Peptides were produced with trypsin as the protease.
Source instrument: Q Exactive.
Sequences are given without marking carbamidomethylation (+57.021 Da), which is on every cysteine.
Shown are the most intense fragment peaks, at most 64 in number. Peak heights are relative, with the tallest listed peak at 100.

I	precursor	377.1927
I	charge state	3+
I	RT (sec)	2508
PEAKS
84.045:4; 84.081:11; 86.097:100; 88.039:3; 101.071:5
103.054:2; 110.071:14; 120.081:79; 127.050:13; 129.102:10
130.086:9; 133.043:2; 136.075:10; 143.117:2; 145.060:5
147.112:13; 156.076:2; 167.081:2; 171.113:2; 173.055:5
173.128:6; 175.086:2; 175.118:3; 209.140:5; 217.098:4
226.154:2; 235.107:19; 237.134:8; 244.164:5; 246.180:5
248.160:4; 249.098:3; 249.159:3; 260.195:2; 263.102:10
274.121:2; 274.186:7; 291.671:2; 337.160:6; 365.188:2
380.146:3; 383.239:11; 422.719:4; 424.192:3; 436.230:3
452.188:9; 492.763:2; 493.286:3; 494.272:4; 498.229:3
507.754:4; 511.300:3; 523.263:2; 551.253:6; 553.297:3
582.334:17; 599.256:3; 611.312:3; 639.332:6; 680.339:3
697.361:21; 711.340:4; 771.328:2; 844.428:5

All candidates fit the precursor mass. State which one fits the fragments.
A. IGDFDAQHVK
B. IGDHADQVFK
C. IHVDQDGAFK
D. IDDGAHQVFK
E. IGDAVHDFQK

A
Matching b and y ions: 10 for A, 4 for B, 1 for C, 1 for D and 4 for E.

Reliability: high, 99%
Explained peaks: 147.112 y1 | 246.180 y2 | 383.239 y3 | 511.300 y4 | 582.334 y5 | 291.671 y5^2+ | 697.361 y6 | 844.428 y7 | 422.719 y7^2+ | 171.113 b2 | 129.102 y1-H2O | 130.086 y1-NH3 | 493.286 y4-H2O | 494.272 y4-NH3 | 680.339 y6-NH3 | 143.117 a2 | 145.060 internal-GD-CO | 173.055 internal-GD | 209.140 internal-HV-CO | 235.107 internal-DF-CO | 237.134 internal-HV | 263.102 internal-DF | 337.160 internal-AQH | 436.230 internal-AQHV | 452.188 internal-DAQH | 84.045 Q-NH3 immonium | 84.081 K-NH3 immonium | 86.097 L/I immonium | 88.039 D immonium | 101.071 Q immonium | 110.071 H immonium | 120.081 F immonium